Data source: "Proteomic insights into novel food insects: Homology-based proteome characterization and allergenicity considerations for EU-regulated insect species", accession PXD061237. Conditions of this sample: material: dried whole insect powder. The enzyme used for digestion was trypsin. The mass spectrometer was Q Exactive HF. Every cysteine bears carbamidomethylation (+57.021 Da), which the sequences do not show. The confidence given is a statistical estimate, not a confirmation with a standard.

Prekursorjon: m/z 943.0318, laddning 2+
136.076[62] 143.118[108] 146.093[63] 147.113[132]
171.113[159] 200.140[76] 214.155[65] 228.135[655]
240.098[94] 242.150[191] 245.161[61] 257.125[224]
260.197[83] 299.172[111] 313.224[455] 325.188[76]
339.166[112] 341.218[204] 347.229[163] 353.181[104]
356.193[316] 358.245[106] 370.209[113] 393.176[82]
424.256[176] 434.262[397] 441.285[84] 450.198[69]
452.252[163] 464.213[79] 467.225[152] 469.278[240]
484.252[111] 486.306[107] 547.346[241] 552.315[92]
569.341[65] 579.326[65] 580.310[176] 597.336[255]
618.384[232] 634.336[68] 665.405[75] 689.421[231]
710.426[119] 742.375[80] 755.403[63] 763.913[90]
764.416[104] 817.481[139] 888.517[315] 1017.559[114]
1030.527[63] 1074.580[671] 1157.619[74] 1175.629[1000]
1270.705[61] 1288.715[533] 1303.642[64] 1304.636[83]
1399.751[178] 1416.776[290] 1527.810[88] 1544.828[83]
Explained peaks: y1 +K (147.113), y2 +I (260.197), y3 +S (347.229), y4 +S (434.262), y5 +L (547.346), y6 +A (618.384), y7 +A (689.421), y8 +Q (817.481), y9 +A (888.517), y10 +E (1017.559), y11 +G (1074.580), y12 +T (1175.629), y13 +L (1288.715), y14 +Q (1416.776), y15 +Q (1544.828), b2 +IG (171.113), b3 +G (228.135), b4 +L (341.218), b5 +Q (469.278), b6 +Q (597.336), b7 +L (710.426), y12-18 (1157.619), y13-18 (1270.705), y14-17 (1399.751), y15-17 (1527.810), y15-18(2+) (763.913), b5-17 (452.252), b6-18 (579.326), b6-17 (580.310), a2 (143.118), a3 (200.140), a4 (313.224), a5 (441.285), a6 (569.341), int(LQ-28) (214.155), int(LQ) (242.150), int(QQ) (257.125), int(GLQ) (299.172), int(GGLQ) (356.193), int(LQQ) (370.209), y15-18(2+)+i (764.416)
Interpretation: IGGLQQLTGEAQAALSSIK
Reliability: confident
Close rivals: none close
Modifications: none | Elemental formula: C81H141N23O28 | Monoisotopic mass: 1884.0316 Da | Explained intensity: 82% | Backbone bonds with an ion: 17 of 18 | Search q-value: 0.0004 | Protein match: Vitellogenin B (A0A4Y5R7W2) | Position in protein: 356-374 | Neutral mass: 1884.049 Da | Specificity: one end was not made by the enzyme